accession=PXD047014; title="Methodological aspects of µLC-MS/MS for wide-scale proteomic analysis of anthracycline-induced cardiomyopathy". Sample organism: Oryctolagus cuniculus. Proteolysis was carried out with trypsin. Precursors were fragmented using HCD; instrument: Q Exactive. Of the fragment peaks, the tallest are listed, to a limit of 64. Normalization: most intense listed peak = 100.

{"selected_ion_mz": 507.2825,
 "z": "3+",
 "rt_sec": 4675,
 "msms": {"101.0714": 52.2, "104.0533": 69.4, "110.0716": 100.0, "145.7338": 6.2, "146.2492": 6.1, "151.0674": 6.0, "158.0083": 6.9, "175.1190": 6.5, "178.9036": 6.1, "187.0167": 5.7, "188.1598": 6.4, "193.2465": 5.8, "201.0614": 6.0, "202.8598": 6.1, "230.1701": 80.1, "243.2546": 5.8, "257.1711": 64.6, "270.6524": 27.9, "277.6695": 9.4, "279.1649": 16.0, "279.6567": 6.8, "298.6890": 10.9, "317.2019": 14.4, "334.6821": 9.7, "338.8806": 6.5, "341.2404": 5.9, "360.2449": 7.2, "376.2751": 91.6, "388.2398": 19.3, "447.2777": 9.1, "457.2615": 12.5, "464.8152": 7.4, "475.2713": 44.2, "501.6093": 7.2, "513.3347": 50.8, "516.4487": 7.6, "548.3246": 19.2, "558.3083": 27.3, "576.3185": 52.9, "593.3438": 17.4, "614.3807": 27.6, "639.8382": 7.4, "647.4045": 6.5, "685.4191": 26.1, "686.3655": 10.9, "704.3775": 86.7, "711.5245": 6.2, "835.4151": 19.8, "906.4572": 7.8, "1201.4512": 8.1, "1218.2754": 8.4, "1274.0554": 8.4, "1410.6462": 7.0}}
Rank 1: [TMT6plex]-SASTQMATHK[TMT6plex]
Chance of being right: 99%
Elemental formula: C58[13C]8H112N16[15N]2O20S | Explained intensity: 79% | Neutral mass: 1518.826 Da | Order not shown by the fragments: none
Peak identities: 101.07 imm(Q); 104.05 imm(M); 110.07 imm(H); 230.17 whole tag; 257.17 y2++; 298.69 y3-H2O++; 317.20 b1; 360.24 a2; 376.28 y1; 388.24 b2; 447.28 a3; 457.26 b3-H2O; 475.27 b3; 501.61 precursor-NH3+++; 513.33 y2; 548.32 a4; 558.31 b4-H2O; 576.32 b4; 614.38 y3; 685.42 y4; 686.37 b5-H2O; 704.38 b5; 835.42 b6; 906.46 b7